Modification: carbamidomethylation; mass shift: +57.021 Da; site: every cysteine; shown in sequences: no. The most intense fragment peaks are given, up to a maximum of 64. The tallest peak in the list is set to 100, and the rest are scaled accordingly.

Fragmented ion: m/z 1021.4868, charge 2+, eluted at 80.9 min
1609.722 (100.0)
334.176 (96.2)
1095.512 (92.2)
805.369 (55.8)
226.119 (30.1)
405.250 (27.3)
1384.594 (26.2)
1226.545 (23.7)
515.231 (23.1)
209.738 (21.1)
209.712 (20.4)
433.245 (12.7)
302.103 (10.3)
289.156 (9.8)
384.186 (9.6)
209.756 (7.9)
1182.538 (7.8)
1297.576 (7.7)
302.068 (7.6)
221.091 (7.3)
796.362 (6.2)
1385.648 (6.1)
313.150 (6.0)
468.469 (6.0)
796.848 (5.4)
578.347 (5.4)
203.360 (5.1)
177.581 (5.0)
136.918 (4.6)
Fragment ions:
m/z 221.09: b2
m/z 226.12: internal PQ
m/z 313.15: internal PQS
m/z 334.18: b3
m/z 384.19: internal PQSA
m/z 405.25: a4
m/z 433.25: b4
m/z 515.23: internal PQSAM
m/z 796.36: y15-H2O 2+
m/z 796.85: y15-NH3 2+
m/z 805.37: y15 2+
m/z 1095.51: y10
m/z 1226.55: y11
m/z 1297.58: y12
m/z 1384.59: y13
m/z 1609.72: y15
Best candidate: YGIVPQSAMPETFNSSASR
Reliability: 90%
Modified residues: none
Calculated mass: 2040.9575 Da
Precursor error: +0.8 ppm
Matched intensity: 82%
Protein match: Aminopeptidase (BSQ49_02740, A0A3S6QNL7)
Neutral mass: 2040.959 Da

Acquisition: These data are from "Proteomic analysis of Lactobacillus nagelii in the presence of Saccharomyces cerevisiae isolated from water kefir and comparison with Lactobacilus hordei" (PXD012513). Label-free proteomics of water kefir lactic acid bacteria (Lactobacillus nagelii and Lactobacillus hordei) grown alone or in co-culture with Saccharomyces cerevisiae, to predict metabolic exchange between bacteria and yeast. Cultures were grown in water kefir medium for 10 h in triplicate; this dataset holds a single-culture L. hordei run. Proteolysis: trypsin. MS2 spectra: HCD, acquired on Q Exactive HF.